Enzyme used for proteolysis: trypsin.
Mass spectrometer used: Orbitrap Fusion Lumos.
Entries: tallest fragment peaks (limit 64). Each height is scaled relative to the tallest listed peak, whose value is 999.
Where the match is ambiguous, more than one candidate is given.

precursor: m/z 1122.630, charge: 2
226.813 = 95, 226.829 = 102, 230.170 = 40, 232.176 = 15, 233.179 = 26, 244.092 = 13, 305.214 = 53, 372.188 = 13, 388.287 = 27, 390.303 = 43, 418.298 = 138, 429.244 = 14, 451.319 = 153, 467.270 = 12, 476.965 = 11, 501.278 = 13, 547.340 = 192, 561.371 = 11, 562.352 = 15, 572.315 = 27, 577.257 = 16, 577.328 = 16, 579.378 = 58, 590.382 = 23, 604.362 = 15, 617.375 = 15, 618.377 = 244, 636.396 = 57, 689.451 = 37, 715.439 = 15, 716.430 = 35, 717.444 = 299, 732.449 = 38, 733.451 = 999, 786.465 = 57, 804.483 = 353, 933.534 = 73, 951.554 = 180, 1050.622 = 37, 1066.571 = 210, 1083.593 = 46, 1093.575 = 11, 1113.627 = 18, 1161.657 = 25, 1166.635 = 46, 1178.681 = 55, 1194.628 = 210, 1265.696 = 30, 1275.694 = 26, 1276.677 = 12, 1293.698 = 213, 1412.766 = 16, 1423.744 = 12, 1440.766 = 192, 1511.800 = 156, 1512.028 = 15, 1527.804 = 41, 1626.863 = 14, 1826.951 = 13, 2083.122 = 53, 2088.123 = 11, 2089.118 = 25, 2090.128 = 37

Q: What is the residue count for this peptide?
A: Residues: 15.

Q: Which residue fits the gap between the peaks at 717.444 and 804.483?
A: The difference is 87.039, which corresponds to serine (S), residue mass 87.032.

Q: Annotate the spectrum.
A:
y1: 451.319
y2: 579.378
y3: 636.396
y4: 733.451
y7: 1050.622
y8: 1178.681
y11: 1527.804
y12: 1626.863
y14: 1826.951
b1: 418.298
b2: 547.340
b3: 618.377
b4: 717.444
b5: 804.483
b7: 1066.571
b8: 1194.628
b9: 1293.698
b10: 1440.766
b11: 1511.800
y2-NH3: 562.352
y4-H2O: 715.439
y4-NH3: 716.430
y8-NH3: 1161.657
b5-H2O: 786.465
b6-H2O: 933.534
b9-H2O: 1275.694
b9-NH3: 1276.677
b10-NH3: 1423.744
a1: 390.303
a3: 590.382
a4: 689.451
a8: 1166.635
a9: 1265.696
a10: 1412.766
p-H2O^2: 1113.627
internal DQ: 244.092
tag ion: 305.214

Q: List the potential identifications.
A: (+304.21)-LEAVSFDQVFAPGQK(+304.21)
Assignment confidence: 99%

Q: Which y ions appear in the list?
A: y1, y2, y3, y4, y7, y8, y11, y12 and y14.

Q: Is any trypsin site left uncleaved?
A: None were missed.